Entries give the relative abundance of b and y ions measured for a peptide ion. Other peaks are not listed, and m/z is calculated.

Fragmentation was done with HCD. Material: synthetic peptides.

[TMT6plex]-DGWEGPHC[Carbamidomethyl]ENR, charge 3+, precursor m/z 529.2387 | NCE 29
175.12, 6 "y1"
289.16, 24 "y2"
345.20, 5 "b1"
358.15, 19 "y5 2+"
402.22, 2 "b2"
406.68, 29 "y6 2+"
418.20, 7 "y3"
435.19, 100 "y7 2+"
499.71, 3 "y8 2+"
504.74, 21 "b7 2+"
578.24, 33 "y4"
584.76, 9 "b8 2+"
588.30, 16 "b3"
621.26, 9 "y10 2+"
649.28, 31 "b9 2+"
706.30, 9 "b10 2+"
715.29, 25 "y5"
717.34, 46 "b4"
774.36, 26 "b5"
812.35, 5 "y6"
869.37, 5 "y7"

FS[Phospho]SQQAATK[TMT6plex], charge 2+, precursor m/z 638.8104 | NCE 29
315.07, 3 "b2"
374.23, 6 "y5 2+"
376.28, 38 "y1"
438.26, 7 "y6 2+"
477.32, 79 "y2"
530.16, 2 "b4"
548.36, 100 "y3"
619.40, 86 "y4"
747.46, 34 "y5"
875.51, 6 "y6"
962.55, 3 "y7"

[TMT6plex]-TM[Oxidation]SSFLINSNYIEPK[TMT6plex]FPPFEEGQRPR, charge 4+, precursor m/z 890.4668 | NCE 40
175.12, 16 "y1"
272.17, 28 "y2"
307.18, 18 "y5 2+"
331.22, 14 "b1"
371.70, 11 "y6 2+"
428.27, 3 "y3"
436.22, 1 "y7 2+"
478.25, 14 "b2"
556.33, 3 "y4"
558.28, 8 "y9 2+"
565.29, 9 "b3"
605.34, 19 "y13 3+"
606.81, 25 "y10 2+"
613.35, 22 "y5"
648.35, 4 "y14 3+"
652.32, 41 "b4"
680.34, 7 "y11 2+"
686.04, 3 "y15 3+"
740.40, 2 "y16 3+"
742.40, 15 "y6"
778.41, 2 "y17 3+"
799.39, 100 "b5"
807.42, 4 "y18 3+"
858.97, 6 "y12 2+"
871.44, 6 "y7"
907.50, 82 "y13 2+"
912.47, 88 "b6"
972.02, 14 "y14 2+"
1018.51, 6 "y8"
1025.55, 28 "b7"
1028.56, 15 "y15 2+"
1110.09, 11 "y16 2+"
1115.56, 18 "y9"
1139.60, 6 "b8"
1167.12, 9 "y17 2+"
1210.63, 11 "y18 2+"
1212.61, 34 "y10"
1267.65, 14 "y19 2+"
1324.20, 6 "y20 2+"
1340.67, 3 "b10"
1359.68, 8 "y11"

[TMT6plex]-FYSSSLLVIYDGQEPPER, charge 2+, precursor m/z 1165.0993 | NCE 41
175.12, 25 "y1"
304.16, 2 "y2"
377.24, 36 "b1"
401.21, 4 "y3"
498.27, 100 "y4"
540.30, 19 "b2"
627.33, 17 "b3"
714.37, 20 "b4"
755.37, 2 "y6"
801.40, 42 "b5"
812.39, 75 "y7"
914.48, 42 "b6"
927.42, 4 "y8"
1027.57, 36 "b7"
1090.48, 5 "y9"
1126.63, 16 "b8"
1203.56, 6 "y10"
1239.72, 3 "b9"
1302.63, 4 "y11"
1415.72, 5 "y12"

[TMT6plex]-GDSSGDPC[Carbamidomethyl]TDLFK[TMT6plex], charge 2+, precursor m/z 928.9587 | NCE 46
287.19, 22 "b1"
376.28, 52 "y1"
402.22, 91 "b2"
489.25, 22 "b3"
523.34, 28 "y2"
576.28, 19 "b4"
633.30, 18 "b5"
636.43, 19 "y3"
748.33, 100 "b6"
751.46, 4 "y4"
845.38, 1 "b7"
852.50, 3 "y5"
1005.41, 1 "b8"
1012.53, 1 "y6"
1109.59, 4 "y7"
1221.49, 5 "b10"

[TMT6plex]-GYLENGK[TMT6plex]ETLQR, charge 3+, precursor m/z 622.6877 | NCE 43
175.12, 100 "y1"
287.19, 34 "b1"
303.18, 13 "y2"
416.26, 10 "y3"
450.26, 74 "b2"
502.31, 5 "y6 2+"
517.31, 38 "y4"
530.82, 9 "y7 2+"
563.34, 38 "b3"
587.84, 16 "y8 2+"
610.86, 25 "b7 2+"
646.35, 12 "y5"
652.36, 6 "y9 2+"
675.38, 27 "b8 2+"
692.38, 30 "b4"
708.90, 10 "y10 2+"
725.90, 18 "b9 2+"
782.44, 9 "b10 2+"
790.44, 6 "y11 2+"
806.42, 10 "b5"
846.47, 16 "b11 2+"
863.45, 9 "b6"
1174.67, 4 "y8"
1303.72, 5 "y9"

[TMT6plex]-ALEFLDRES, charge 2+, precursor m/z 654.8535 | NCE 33
106.05, 2 "y1"
235.09, 3 "y2"
301.21, 42 "b1"
391.19, 100 "y3"
414.29, 23 "b2"
506.22, 6 "y4"
537.81, 53 "b7 2+"
543.33, 58 "b3"
602.33, 59 "b8 2+"
619.30, 7 "y5"
690.40, 53 "b4"
766.37, 31 "y6"
803.49, 31 "b5"
895.42, 15 "y7"
918.51, 67 "b6"
1008.50, 26 "y8"

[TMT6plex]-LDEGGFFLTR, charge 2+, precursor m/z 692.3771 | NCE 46
175.12, 100 "y1"
276.17, 14 "y2"
343.25, 39 "b1"
389.25, 8 "y3"
458.28, 56 "b2"
536.32, 7 "y4"
587.32, 20 "b3"
644.35, 20 "b4"
701.37, 97 "b5"
740.41, 4 "y6"
797.43, 19 "y7"
848.44, 47 "b6"
926.47, 28 "y8"
995.50, 8 "b7"
1041.50, 7 "y9"